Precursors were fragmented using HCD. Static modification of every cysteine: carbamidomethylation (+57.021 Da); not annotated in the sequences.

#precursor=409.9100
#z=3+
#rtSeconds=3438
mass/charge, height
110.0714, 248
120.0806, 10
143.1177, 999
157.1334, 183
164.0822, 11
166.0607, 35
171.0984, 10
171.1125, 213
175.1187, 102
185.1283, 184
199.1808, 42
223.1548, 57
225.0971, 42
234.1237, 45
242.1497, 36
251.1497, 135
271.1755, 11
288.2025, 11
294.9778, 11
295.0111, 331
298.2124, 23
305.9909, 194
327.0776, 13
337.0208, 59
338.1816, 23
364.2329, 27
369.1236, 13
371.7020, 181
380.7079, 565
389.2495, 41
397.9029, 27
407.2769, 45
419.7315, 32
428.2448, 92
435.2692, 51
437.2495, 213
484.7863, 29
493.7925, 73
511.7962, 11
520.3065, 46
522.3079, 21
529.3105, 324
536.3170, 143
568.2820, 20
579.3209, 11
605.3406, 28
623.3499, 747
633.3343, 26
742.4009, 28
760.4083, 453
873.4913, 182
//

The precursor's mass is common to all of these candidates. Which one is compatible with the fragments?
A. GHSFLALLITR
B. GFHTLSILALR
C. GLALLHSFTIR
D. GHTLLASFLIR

Which one? C, GLALLHSFTIR. Series b and y, matched ions: 2 for A, 2 for B, 13 for C and 3 for D.

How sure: near certain
Assignments: 110.0714 immonium H, 120.0806 immonium F, 143.1177 a2, 157.1334 internal-LA-CO, 171.1125 b2, 175.1187 y1, 185.1283 internal-LA, 223.1548 internal-LH-CO, 225.0971 internal-HS, 242.1497 b3, 251.1497 internal-LH, 271.1755 y2-NH3, 288.2025 y2, 298.2124 internal-LAL, 338.1816 internal-LHS, 364.2329 internal-LLH, 371.7020 y6-H2O++, 380.7079 y6++, 389.2495 y3, 428.2448 y7-H2O++, 435.2692 internal-ALLH, 437.2495 y7++, 484.7863 y8-H2O++, 493.7925 y8++, 520.3065 y9-H2O++, 529.3105 y9++, 536.3170 y4, 605.3406 y5-H2O, 623.3499 y5, 742.4009 y6-H2O, 760.4083 y6, 873.4913 y7